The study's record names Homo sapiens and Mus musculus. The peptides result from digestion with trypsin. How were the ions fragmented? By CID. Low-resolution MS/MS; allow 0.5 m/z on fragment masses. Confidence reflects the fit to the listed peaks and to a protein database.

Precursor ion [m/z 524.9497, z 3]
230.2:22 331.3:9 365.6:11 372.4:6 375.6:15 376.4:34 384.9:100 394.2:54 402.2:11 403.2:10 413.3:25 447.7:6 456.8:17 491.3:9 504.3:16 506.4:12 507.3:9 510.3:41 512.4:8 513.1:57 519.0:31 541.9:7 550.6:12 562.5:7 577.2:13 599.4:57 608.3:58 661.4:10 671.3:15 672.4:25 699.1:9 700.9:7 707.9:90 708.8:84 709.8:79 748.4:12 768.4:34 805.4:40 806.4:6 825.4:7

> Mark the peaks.
| m/z | ion |
|---|---|
| 402.2 | y4 |
| 671.3 | y7 +PTA |
| 768.4 | y8 +P |
| 384.9 | y8^2 |
| 825.4 | y9 +G |
| 413.3 | y9^2 |
| 456.8 | y10^2 +S |
| 608.3 | y13^2 +MAT |
| 661.4 | b4 |
| 331.3 | b4^2 |
| 748.4 | b5 +S |
| 805.4 | b6 +G |
| 550.6 | b9^2 +PPT |
| 447.7 | y10-H2O^2 |
| 491.3 | b8-H2O^2 |
| 541.9 | b9-H2O^2 |
| 577.2 | b10-H2O^2 |
| 519.0 | precursor-H2O^3 |
| 806.4 | b6 M+1 |

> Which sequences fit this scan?
[TMT6plex]-QMATSGPPTAGGLR
How sure: 99%

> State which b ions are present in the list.
b4, b5, b6 and b9.

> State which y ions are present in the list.
y4, y7, y8, y9, y10 and y13.